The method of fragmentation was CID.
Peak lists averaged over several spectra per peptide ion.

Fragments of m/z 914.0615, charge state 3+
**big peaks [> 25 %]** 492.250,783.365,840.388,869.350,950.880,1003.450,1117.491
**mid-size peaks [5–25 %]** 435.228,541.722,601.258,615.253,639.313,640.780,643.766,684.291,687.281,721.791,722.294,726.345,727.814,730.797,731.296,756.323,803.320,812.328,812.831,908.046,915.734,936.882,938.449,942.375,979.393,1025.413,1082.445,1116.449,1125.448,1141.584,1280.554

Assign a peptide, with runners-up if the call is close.
GRPYADSYDGFGSSYNYGGSFGPYR, 99%

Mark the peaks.
y3+ (435.228), y4+ (492.250), y5+ (639.313), y6+ (726.345), y7+ (783.365), y8+ (840.388), y9+ (1003.450), y10+ (1117.491), y11+ (1280.554), y11++ (640.780), y12++ (684.291), y13++ (727.814), y14++ (756.323), b9+ (1025.413), b10+ (1082.445), b10++ (541.722), b11++ (615.253), b12++ (643.766), b13++ (687.281), b14++ (730.797), b15++ (812.328), b16++ (869.350), b17++ (950.880), b18++ (979.393), y21-NH3++ (1125.448), b14-H2O++ (721.791), b15-H2O++ (803.320), b17-NH3++ (942.375), precursor-H2O+++ (908.046), b14-H2O++ isotope (722.294), b14++ isotope (731.296), b15++ isotope (812.831)

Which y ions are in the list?
y3, y4, y5, y6, y7, y8, y9, y10, y11, y12, y13 and y14.

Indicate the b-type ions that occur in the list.
b9, b10, b11, b12, b13, b14, b15, b16, b17 and b18.

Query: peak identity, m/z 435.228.
m/z 435.228 is identified as y3+, representing the last 3 residues (PYR), charge 1+.